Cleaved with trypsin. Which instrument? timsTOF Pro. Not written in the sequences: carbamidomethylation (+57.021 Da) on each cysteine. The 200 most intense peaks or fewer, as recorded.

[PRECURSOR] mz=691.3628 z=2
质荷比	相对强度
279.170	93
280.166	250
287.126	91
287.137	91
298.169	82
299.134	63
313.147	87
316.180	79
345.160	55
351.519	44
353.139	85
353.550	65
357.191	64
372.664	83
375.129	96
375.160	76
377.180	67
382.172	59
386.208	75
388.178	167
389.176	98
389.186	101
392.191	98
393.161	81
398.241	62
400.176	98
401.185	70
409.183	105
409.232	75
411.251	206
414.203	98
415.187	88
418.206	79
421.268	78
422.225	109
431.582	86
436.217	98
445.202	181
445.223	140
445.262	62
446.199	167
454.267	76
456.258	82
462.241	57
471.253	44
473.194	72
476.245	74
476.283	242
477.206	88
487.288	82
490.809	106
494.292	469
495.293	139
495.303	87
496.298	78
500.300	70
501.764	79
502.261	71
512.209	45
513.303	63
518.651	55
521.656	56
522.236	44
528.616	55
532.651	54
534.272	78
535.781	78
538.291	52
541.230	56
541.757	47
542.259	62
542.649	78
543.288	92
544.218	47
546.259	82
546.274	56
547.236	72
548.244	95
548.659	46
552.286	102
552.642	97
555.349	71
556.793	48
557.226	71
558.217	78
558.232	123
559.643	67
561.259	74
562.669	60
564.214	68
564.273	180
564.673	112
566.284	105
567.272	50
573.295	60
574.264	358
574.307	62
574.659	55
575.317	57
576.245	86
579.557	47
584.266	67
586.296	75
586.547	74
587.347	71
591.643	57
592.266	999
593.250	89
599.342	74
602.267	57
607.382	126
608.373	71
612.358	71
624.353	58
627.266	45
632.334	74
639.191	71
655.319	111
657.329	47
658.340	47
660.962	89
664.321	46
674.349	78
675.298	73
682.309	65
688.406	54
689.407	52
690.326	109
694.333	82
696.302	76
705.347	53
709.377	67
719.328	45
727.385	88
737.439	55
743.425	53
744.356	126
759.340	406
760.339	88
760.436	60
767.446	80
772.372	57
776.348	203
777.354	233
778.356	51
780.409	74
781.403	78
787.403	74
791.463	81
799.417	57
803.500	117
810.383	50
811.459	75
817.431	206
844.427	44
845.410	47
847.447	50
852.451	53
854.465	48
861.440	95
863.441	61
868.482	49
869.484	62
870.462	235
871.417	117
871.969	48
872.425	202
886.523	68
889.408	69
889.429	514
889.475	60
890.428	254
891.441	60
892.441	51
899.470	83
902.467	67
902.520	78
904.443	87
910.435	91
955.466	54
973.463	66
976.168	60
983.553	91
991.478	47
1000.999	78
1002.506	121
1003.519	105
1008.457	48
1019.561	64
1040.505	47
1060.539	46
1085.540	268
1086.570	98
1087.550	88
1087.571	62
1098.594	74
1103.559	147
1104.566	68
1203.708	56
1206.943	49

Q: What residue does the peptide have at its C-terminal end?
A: F, phenylalanine.

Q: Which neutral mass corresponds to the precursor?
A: The expression (m/z − 1.00728) × 2 evaluates to 1380.711 Da.

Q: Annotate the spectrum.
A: 279.170 -> y2, 388.178 -> b4, 445.202 -> b5, 592.266 -> b6, 776.348 -> b8, 889.429 -> b9, 1002.506 -> b10, 1103.559 -> b11, 871.417 -> b9-H2O, 1085.540 -> b11-H2O, 564.273 -> a6, 861.440 -> a9, 377.180 -> int(ATGF), 389.176 -> int(GFPS), 890.428 -> b9 isotope, 1104.566 -> b11 isotope

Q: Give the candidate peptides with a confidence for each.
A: SQATGFPSLITIF, very high, 99%

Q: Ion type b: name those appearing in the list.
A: b4, b5, b6, b8, b9, b10 and b11.